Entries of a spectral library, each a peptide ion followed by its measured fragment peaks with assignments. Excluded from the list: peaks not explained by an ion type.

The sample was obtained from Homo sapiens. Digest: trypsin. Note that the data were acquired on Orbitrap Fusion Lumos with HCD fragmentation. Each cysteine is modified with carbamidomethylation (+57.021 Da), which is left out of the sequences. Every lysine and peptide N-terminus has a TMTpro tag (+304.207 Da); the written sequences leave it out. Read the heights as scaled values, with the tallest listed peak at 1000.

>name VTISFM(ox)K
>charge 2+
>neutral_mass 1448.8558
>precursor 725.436
305.215   86 <intact tag>
376.288   102 <a1>
404.283   219 <b1>
451.321   93 <y1>
487.321   15 <b2-H2O>
505.331   130 <b2>
534.358   74 <y2-CH4SO>
590.420   35 <a3>
598.356   33 <y2>
600.405   26 <b3-H2O>
618.415   102 <b3>
677.452   14 <a4>
681.426   56 <y3-CH4SO>
687.436   18 <b4-H2O>
693.437   1000 <parent-CH4SO^2+>
705.447   82 <b4>
745.424   31 <y3>
768.458   142 <y4-CH4SO>
824.521   121 <a5>
832.457   87 <y4>
834.506   37 <b5-H2O>
852.515   50 <b5>
881.542   48 <y5-CH4SO>
935.553   41 <b6-CH4SO>
945.539   17 <y5>
982.590   149 <y6-CH4SO>
999.555   15 <b6>
1046.587   71 <y6>
Certainty: near certain

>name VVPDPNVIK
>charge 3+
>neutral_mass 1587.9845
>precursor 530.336
184.108   54 <int(PN-CO)>
185.092   14 <int(PD-CO)>
212.103   359 <int(PN)>
213.087   93 <int(PD)>
305.215   55 <intact tag>
310.140   11 <int(PDP)>
311.171   81 <int(PNV)>
312.156   11 <int(VPD)>
376.288   39 <a1>
404.283   268 <b1>
424.183   55 <int(PDPN)>
437.788   26 <y5^2+>
451.320   716 <y1>
475.357   26 <a2>
503.352   685 <b2>
523.251   23 <int(PDPNV)>
564.404   691 <y2>
663.473   126 <y3>
715.431   1000 <b4>
777.515   43 <y4>
812.483   14 <b5>
898.532   13 <a6>
926.526   146 <b6>
Certainty: near certain

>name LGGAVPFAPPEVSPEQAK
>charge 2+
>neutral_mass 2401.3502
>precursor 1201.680
305.214   46 <intact tag>
324.155   30 <int(PPE)>
390.304   39 <a1>
418.299   169 <b1>
423.224   50 <int(PPEV)>
451.321   157 <y1>
475.319   49 <b2>
510.257   39 <int(PPEVS)>
522.357   86 <y2>
532.342   76 <b3>
575.384   106 <a4>
603.379   545 <b4>
650.417   44 <y3>
674.452   146 <a5>
693.384   154 <y10^2+>
702.448   1000 <b5>
876.511   387 <y5>
918.573   55 <a7>
946.568   190 <b7>
963.543   257 <y6>
989.610   55 <a8>
1017.605   356 <b8>
1062.609   86 <y7>
1191.650   28 <y8>
1288.709   97 <y9>
1367.749   31 <y10-H2O>
1368.733   44 <y10-NH3>
1385.760   876 <y10>
1456.797   103 <y11>
1700.915   303 <y13>
Certainty: near certain

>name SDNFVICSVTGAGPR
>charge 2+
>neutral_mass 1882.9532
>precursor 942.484
255.145   145 <y2-NH3>
305.214   243 <intact tag>
312.166   246 <y3-NH3>
329.192   106 <y3>
392.246   167 <b1>
400.229   91 <y4>
457.251   78 <y5>
507.274   385 <b2>
558.298   110 <y6>
621.317   189 <b3>
657.366   83 <y7>
740.390   169 <a4>
744.400   144 <y8>
768.385   356 <b4>
839.459   101 <a5>
867.453   314 <b5>
904.430   352 <y9>
933.481   159 <parent-H2O^2+>
933.973   315 <parent-NH3^2+>
980.536   239 <b6>
1017.513   429 <y10>
1116.583   349 <y11>
1140.564   134 <b7>
1263.650   197 <y12>
1308.649   76 <b9-H2O>
1360.667   107 <y13-NH3>
1377.692   1000 <y13>
1492.720   199 <y14>
Certainty: near certain